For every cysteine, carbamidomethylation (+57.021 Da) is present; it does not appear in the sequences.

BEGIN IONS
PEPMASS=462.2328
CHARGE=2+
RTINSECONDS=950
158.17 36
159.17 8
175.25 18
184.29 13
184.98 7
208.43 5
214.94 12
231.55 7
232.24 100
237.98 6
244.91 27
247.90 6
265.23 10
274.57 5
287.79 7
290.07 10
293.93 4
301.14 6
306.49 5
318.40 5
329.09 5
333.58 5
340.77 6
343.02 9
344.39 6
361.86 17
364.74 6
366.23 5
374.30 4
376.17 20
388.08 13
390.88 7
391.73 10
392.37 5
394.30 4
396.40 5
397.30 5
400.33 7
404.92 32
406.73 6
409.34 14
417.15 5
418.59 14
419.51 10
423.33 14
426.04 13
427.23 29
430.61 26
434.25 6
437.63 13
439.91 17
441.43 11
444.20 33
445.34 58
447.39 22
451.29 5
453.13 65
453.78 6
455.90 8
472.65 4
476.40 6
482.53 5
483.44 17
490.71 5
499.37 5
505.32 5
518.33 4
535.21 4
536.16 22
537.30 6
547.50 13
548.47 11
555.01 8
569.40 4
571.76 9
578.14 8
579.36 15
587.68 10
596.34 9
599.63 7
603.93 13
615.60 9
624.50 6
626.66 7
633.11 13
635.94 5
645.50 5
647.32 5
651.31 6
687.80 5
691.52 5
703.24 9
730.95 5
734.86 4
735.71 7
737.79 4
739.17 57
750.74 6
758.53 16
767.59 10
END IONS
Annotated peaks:
175.25: y1 +R
376.17: y3 +NS
739.17: y6 +DTF
184.98: b2 +LA
505.32: y4-H2O
453.13: p-H2O²⁺
Proposed peptide: LADTFNSR
Conf.: fair
Measured neutral mass: 922.451 Da

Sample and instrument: Taxonomy: Akkermansia muciniphila ATCC BAA-835. Digestion was done with trypsin. MS/MS on LTQ Orbitrap, fragmentation by CID. The fragment scans are low resolution (about ±0.5 m/z).